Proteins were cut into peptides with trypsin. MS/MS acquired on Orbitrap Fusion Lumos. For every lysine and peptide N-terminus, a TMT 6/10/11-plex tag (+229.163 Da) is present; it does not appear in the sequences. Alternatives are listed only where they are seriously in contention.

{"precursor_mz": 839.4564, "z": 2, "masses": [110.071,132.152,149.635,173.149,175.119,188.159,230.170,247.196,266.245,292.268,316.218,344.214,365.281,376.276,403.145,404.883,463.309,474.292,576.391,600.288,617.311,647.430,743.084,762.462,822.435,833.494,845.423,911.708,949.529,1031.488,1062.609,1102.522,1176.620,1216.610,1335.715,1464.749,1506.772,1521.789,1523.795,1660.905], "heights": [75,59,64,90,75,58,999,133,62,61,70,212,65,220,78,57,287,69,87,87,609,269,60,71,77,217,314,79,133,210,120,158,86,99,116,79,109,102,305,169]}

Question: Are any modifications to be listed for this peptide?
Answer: Negative.

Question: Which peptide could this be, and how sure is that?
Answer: NGTDLDADALSK
Reliability: 99%
Not ruled out: -

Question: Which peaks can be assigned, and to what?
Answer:
376.28 → y1
463.31 → y2
576.39 → y3
647.43 → y4
762.46 → y5
833.49 → y6
344.21 → b1
617.31 → b4
845.42 → b6
1031.49 → b8
1102.52 → b9
600.29 → b4-NH3
316.22 → a1
474.29 → a3
230.17 → cleaved tag

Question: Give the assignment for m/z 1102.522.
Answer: What appears at m/z 1102.522 is b9, namely the first 9 residues (NGTDLDADA), charge 1+.

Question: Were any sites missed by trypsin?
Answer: The peptide contains none.